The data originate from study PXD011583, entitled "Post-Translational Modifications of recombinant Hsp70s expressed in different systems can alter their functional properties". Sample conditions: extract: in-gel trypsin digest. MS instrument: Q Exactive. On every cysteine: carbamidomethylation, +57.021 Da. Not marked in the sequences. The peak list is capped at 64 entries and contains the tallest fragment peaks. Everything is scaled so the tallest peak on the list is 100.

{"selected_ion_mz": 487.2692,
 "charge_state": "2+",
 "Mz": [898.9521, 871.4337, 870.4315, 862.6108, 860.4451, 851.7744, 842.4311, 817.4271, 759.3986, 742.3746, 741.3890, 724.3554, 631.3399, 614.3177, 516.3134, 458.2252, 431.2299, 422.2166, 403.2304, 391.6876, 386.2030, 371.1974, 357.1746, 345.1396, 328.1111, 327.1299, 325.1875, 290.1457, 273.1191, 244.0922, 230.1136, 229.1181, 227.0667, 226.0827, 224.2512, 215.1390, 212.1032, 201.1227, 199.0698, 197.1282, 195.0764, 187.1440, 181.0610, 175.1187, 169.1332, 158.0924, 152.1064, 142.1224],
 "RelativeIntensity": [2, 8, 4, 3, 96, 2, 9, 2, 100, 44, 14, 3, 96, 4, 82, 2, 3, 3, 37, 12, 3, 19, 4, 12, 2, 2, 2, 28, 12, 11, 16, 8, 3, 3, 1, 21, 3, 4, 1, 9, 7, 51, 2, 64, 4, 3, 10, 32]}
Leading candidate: LTQLDLN(+0.98)R
Match probability: 50%
Could also be: LTQDLLN(+0.98)R (confidence 45%)
Matched peaks for the first candidate: 158.0924 y1-NH3, 175.1187 y1, 187.1440 a2, 197.1282 b2-H2O, 201.1227 int. LD-CO, 212.1032 int. TQ-H2O, 215.1390 b2, 229.1181 int. LD, 230.1136 int. TQ, 273.1191 y2-NH3, 290.1457 y2, 325.1875 b3-H2O, 357.1746 int. QLD, 371.1974 y6-H2O++, 386.2030 y3-NH3, 403.2304 y3, 422.2166 y7-NH3++, 458.2252 int. TQLD, 614.3177 y5-NH3, 631.3399 y5, 741.3890 y6-H2O, 742.3746 y6-NH3, 759.3986 y6, 842.4311 y7-H2O, 860.4451 y7